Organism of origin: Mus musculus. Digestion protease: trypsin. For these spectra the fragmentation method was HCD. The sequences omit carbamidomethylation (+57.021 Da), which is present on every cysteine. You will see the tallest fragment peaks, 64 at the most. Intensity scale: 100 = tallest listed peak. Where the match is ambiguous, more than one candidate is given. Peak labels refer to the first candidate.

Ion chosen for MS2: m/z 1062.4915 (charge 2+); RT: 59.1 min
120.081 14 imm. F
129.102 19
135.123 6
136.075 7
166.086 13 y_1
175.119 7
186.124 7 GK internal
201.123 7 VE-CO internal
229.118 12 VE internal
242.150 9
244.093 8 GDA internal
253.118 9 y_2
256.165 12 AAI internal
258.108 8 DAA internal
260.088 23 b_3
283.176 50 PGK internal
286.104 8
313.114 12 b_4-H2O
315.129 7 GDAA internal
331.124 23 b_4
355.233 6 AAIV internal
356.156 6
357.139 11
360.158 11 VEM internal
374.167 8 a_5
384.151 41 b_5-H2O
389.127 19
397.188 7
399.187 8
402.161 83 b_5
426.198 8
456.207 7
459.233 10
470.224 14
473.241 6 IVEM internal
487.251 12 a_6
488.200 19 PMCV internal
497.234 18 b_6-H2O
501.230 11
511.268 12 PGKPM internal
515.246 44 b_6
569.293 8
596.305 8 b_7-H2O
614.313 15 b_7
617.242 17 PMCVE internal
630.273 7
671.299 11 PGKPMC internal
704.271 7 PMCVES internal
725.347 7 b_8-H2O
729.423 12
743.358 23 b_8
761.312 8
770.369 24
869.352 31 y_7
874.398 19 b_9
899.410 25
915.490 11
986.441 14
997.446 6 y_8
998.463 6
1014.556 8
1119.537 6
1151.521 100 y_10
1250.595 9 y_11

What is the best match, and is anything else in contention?
SGDAAIVEMVPGKPMCVESF
How sure: 0.99
Competing matches: none close

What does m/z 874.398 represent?
The peak at m/z 874.398 is the ion b_9, which here means the first 9 residues (SGDAAIVEM), charge 1+.

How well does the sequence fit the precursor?
The expected m/z is 1062.4941, making the error -2.5 ppm.